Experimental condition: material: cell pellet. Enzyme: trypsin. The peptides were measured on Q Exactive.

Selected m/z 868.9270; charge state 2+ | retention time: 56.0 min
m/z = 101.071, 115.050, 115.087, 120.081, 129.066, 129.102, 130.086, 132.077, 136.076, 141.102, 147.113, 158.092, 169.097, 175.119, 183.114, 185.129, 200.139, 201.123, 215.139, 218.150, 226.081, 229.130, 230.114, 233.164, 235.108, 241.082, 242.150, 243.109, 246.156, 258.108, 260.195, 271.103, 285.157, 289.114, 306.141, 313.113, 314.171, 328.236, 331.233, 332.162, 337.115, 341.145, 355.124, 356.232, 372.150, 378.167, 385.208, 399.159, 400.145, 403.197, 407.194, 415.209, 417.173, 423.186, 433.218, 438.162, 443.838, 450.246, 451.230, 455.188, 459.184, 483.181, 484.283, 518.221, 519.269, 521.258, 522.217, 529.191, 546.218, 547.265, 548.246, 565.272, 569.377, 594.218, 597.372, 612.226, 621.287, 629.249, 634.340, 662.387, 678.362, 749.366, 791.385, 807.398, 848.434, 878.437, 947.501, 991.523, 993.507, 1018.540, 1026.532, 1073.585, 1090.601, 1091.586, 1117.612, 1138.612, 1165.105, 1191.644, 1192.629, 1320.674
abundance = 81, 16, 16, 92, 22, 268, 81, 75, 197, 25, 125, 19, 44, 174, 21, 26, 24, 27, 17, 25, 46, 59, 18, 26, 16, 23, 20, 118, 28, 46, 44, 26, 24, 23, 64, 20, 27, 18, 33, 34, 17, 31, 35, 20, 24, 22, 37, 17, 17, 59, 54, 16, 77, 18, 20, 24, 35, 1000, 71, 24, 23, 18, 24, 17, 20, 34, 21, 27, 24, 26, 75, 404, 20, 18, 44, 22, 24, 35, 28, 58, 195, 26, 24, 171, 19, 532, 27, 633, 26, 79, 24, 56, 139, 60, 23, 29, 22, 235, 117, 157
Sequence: SSNQETVLAEIN[Deamidated]GFAR (confidence 98%)
Mods: deamidation on N12
Chemical formula: C73H117N21O28
Calculated mass: 1735.8377 Da
Precursor mass error: +1.0 ppm
Intensity explained: 63%
Bonds covered: 12 of 15
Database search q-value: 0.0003
Protein: DNA-directed RNA polymerase subunit beta' (rpoC, A0AAE6M8H3)
Observed mass: 1735.839 Da
Residues the ladder does not order: S1-N3, G13-F14
What each peak is: 450.25: y4; 991.52: y9; 878.44: y8; 565.27: y5; 1191.64: y11; 678.36: y6; 175.12: y1; 807.40: y7; 1320.67: y12; 1090.60: y10; 243.11: int NQ; 120.08: immonium F; 101.07: immonium Q; 417.17: b4; 548.25: y5-NH3; 229.13: y2-NH3; 258.11: int QE; 629.25: b6-H2O; 246.16: y2; 529.19: b5-NH3; 314.17: int LAE; 201.12: int TV; 185.13: int LA; 271.10: b3-H2O; 372.15: int NQE; 546.22: b5; 289.11: b3; 459.18: int SNQE; 183.11: int TV-H2O; 433.22: y4-NH3; 158.09: y1-NH3; 230.11: int QE-CO; 400.15: b4-NH3; 518.22: a5; 399.16: b4-H2O